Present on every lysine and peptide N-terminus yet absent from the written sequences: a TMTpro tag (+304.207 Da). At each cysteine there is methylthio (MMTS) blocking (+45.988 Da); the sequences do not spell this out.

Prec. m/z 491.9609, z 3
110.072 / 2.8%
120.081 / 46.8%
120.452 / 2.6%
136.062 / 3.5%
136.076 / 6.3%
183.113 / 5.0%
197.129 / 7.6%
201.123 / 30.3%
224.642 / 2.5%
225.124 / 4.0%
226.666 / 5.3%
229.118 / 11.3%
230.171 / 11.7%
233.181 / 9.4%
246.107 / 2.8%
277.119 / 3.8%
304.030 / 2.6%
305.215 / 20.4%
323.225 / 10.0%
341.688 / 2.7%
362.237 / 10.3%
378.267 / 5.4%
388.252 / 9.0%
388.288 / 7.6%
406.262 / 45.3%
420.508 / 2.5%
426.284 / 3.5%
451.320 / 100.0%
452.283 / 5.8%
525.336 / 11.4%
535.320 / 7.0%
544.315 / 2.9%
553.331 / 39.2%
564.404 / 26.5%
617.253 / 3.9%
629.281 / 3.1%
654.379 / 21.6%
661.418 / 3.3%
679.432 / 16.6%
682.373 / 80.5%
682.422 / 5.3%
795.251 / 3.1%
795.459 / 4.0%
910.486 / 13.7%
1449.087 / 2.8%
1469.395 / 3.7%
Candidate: TFEIDLK (99%)
Mods: only the fixed ones
Error: -8.6 ppm
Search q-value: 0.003
Protein match: Density-regulated protein (DENR, O43583)
Location: 136-142
Taxon: Homo sapiens
Specificity: one end was not made by the enzyme
Fragment annotation: 451.320 (y1); 564.404 (y2); 679.432 (y3); 406.262 (b1); 553.331 (b2); 682.373 (b3); 795.459 (b4); 910.486 (b5); 661.418 (y3-H2O); 388.252 (y4-NH3 2+); 535.320 (b2-H2O); 378.267 (a1); 525.336 (a2); 654.379 (a3); 201.123 (int ID-CO); 229.118 (int ID); 277.119 (int FE); 120.081 (F immonium); 305.215 (intact tag)

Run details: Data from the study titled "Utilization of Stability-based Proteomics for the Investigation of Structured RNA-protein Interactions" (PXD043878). The specimen is from Homo sapiens. Conditions of this sample: strain: LNCaP; material: nuclear lysate. The digest was prepared with trypsin. Precursors were fragmented using HCD; instrument: Orbitrap Exploris 480.